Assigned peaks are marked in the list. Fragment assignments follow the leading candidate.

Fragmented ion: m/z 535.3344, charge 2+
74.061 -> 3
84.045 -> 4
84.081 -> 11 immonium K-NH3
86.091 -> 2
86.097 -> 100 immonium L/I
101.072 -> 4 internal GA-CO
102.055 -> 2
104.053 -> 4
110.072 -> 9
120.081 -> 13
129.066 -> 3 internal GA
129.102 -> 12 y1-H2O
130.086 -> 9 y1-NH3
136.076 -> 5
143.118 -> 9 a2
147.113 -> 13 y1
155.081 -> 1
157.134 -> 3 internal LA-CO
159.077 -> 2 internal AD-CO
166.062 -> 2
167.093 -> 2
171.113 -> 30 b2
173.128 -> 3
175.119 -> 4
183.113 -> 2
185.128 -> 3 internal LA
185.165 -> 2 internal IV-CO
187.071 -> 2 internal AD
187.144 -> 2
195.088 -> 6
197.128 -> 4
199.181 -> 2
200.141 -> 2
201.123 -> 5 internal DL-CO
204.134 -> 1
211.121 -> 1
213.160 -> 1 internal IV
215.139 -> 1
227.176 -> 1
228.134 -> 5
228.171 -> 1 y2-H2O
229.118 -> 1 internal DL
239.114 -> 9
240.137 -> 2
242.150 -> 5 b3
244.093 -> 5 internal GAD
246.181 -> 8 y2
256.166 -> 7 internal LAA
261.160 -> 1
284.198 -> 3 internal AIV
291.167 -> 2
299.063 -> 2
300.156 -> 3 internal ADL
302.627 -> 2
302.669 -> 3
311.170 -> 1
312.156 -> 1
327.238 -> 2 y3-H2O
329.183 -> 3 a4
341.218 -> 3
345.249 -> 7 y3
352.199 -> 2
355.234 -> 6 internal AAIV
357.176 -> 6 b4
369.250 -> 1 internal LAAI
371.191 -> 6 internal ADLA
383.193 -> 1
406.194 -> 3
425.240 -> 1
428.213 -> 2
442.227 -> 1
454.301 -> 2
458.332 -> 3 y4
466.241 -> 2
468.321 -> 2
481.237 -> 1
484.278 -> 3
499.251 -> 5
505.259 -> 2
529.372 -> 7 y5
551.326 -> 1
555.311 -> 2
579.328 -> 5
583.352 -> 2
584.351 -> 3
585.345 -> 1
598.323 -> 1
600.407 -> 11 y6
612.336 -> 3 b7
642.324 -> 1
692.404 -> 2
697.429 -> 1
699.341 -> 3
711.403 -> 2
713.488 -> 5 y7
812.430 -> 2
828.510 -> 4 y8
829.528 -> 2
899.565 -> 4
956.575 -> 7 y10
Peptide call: LGADLAAIVVK, 99%
Modified residues: none | Theoretical neutral mass: 1068.6543 Da | Precursor mass error: -0.0 ppm | Observed mass: 1068.654 Da | Stretches of unproven order: none

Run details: Sample source (organism): Echinococcus multilocularis. Conditions of this sample: material: metacestode vesicle tissue; method: nanoLC C18, Q Exactive, data-dependent label-free. The enzyme used for digestion was trypsin. Fragmentation was done with HCD.